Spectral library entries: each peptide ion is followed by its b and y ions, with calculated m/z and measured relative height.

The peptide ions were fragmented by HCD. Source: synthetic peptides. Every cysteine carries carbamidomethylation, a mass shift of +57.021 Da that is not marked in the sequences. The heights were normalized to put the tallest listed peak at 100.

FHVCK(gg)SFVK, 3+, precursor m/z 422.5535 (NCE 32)
147.113(52)[y1] 197.128(1)[y3^2] 246.181(28)[y2] 285.135(100)[b2] 384.203(42)[b3] 393.250(17)[y3]
441.729(1)[y6^2] 480.282(46)[y4] 544.234(13)[b4] 559.792(3)[y8^2] 722.420(4)[y5] 873.404(1)[b6]
882.450(5)[y6]

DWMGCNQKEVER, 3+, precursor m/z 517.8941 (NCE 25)
175.119(1)[y1] 302.114(22)[b2] 451.738(1)[y7^2] 531.753(3)[y8^2] 532.273(2)[y4] 560.264(51)[y9^2]
625.784(100)[y10^2]

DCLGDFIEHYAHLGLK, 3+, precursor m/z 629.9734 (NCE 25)
147.113(2)[y1] 276.065(48)[b2] 317.218(2)[y3] 389.149(6)[b3] 430.302(2)[y4] 469.764(1)[y8^2]
534.285(2)[y9^2] 567.361(1)[y5] 590.827(3)[y10^2] 638.398(2)[y6] 664.362(8)[y11^2] 721.875(7)[y12^2]
750.386(100)[y13^2] 801.462(2)[y7] 806.928(86)[y14^2] 938.521(2)[y8] 1067.563(2)[y9]

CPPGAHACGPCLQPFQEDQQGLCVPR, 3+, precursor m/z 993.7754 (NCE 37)
175.119(41)[y1] 258.091(12)[b2] 272.172(100)[y2] 371.240(17)[y3] 454.679(24)[b9^2] 503.205(26)[b10^2]
531.271(47)[y4] 583.220(12)[b11^2] 620.261(24)[b6] 644.355(13)[y5] 691.298(30)[b7] 701.376(79)[y6]
829.435(15)[y7] 851.329(13)[b8] 908.350(30)[b9] 957.493(58)[y8] 1072.520(54)[y9] 1201.563(45)[y10]
1278.518(17)[b12] 1329.622(24)[y11] 1406.576(31)[b13] 1476.690(12)[y12] 1573.743(70)[y13]

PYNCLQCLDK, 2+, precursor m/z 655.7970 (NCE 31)
147.113(13)[y1] 261.123(37)[b2] 262.140(15)[y2] 375.166(21)[b3] 375.224(7)[y3] 535.254(24)[y4]
648.281(6)[b5] 663.313(17)[y5] 776.397(26)[y6] 936.428(33)[y7] 1050.471(100)[y8] 1164.481(3)[b9]
1213.534(38)[y9]

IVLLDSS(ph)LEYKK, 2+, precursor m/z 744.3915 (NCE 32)
147.113(9)[y1] 213.160(100)[b2] 275.208(6)[y2] 326.244(32)[b3] 438.271(14)[y3] 439.328(2)[b4]
525.231(3)[y8^2] 554.355(2)[b5] 567.314(10)[y4] 581.773(7)[y9^2] 638.315(17)[y10^2] 680.398(8)[y5]
687.849(5)[y11^2] 847.396(4)[y6] 921.469(3)[b8] 1049.455(24)[y8] 1162.539(23)[y9] 1275.623(21)[y10]
1374.692(2)[y11]

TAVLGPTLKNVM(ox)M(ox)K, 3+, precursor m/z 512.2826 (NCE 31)
147.113(10)[y1] 173.092(87)[b2] 272.160(26)[b3] 294.148(9)[y2] 441.184(3)[y3] 448.241(2)[y7^2]
540.252(2)[y4] 547.291(30)[y9^2] 575.802(100)[y10^2] 632.344(84)[y11^2] 654.295(8)[y5] 681.878(70)[y12^2]
717.396(14)[y13^2] 782.390(9)[y6] 895.474(3)[y7] 996.522(3)[y8] 1093.574(2)[y9] 1150.596(6)[y10]

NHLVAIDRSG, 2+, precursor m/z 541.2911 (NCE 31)
252.109(100)[b2] 319.172(10)[y3] 365.193(52)[b3] 434.199(7)[y4] 460.259(3)[b8^2] 464.262(13)[b4]
484.270(23)[y9^2] 503.775(1)[b9^2] 535.299(6)[b5] 547.283(11)[y5] 618.321(49)[y6] 648.383(3)[b6]
717.389(87)[y7] 830.473(73)[y8]